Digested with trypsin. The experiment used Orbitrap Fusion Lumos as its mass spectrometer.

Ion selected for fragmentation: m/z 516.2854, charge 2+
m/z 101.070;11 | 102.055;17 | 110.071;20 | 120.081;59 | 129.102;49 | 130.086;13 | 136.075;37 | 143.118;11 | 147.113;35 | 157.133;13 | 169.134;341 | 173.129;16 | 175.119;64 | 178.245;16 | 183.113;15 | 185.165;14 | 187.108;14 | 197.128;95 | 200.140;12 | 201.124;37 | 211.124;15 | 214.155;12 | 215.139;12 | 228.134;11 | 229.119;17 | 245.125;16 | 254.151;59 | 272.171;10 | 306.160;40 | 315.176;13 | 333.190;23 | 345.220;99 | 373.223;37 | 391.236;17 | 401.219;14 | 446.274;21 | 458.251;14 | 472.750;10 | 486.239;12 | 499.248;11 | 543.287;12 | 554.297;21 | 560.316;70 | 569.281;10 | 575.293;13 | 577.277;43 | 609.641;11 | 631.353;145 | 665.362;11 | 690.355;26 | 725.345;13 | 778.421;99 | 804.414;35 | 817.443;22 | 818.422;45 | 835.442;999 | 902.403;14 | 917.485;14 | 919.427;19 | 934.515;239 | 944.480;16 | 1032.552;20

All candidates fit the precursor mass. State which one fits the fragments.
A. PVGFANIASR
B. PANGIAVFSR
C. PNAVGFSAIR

A, PVGFANIASR. Matches among the b and y ions: 11 for A, 2 for B and 3 for C.

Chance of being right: 99%
Annotation:
ion	m/z
imm F	120.081
a2	169.134
y1	175.119
b2	197.128
int. NI-CO	200.140
int. NI	228.134
y2-NH3	245.125
b3	254.151
y3-H2O	315.176
y3	333.190
a4	373.223
b4	401.219
y4	446.274
y5-NH3	543.287
y5	560.316
b6-NH3	569.281
y6	631.353
y7	778.421
y8-H2O	817.443
y8-NH3	818.422
y8	835.442
y9-NH3	917.485
y9	934.515